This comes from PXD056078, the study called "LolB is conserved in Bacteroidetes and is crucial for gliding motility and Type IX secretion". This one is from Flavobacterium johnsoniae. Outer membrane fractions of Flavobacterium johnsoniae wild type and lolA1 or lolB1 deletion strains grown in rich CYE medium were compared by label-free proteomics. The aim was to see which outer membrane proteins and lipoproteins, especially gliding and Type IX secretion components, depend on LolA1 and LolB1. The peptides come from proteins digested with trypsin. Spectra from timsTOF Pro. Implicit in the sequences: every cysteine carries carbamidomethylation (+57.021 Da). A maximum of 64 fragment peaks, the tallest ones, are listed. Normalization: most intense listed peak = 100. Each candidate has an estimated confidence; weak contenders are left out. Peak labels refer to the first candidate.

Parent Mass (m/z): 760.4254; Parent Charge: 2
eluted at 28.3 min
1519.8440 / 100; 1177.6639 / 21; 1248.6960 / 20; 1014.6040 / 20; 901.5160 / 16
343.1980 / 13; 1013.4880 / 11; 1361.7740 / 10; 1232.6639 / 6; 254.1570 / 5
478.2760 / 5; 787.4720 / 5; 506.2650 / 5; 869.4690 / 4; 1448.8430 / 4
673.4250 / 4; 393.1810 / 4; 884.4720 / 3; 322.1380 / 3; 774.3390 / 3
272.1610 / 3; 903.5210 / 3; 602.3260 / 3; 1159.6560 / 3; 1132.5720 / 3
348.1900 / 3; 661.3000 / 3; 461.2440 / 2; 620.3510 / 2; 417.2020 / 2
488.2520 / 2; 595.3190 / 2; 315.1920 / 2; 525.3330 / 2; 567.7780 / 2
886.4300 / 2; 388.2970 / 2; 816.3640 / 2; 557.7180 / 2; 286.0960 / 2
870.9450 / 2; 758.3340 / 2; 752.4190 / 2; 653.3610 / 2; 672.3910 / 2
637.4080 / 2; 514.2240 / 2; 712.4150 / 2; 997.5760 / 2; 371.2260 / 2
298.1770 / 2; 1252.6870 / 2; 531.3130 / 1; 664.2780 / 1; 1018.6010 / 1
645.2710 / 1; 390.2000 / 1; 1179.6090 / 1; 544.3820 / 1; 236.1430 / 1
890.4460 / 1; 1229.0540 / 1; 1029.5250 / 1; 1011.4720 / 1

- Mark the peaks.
  1177.6639 (y(10)) | 1248.6960 (y(11)) | 1014.6040 (y(9)) | 901.5160 (y(8)) | 343.1980 (b(4)) | 1361.7740 (y(12)) | 787.4720 (y(7)) | 506.2650 (b(5)) | 1448.8430 (y(13)) | 673.4250 (y(6)) | 884.4720 (y(8)-NH3) | 272.1610 (b(3)) | 1159.6560 (y(10)-H2O) | 1132.5720 (b(11)) | 488.2520 (b(5)-H2O) | 388.2970 (y(3)) | 672.3910 (y(12)-H2O(2+)) | 997.5760 (y(9)-NH3) | 544.3820 (y(5))

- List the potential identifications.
  ASIAYLNNEGVIKK
Estimated probability: 99%
Not ruled out: none close

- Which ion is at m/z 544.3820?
  At m/z 544.3820: y(5), corresponding to the last 5 residues (GVIKK), charge 1+.

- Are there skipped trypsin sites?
  Number missed: 1, directly after K13.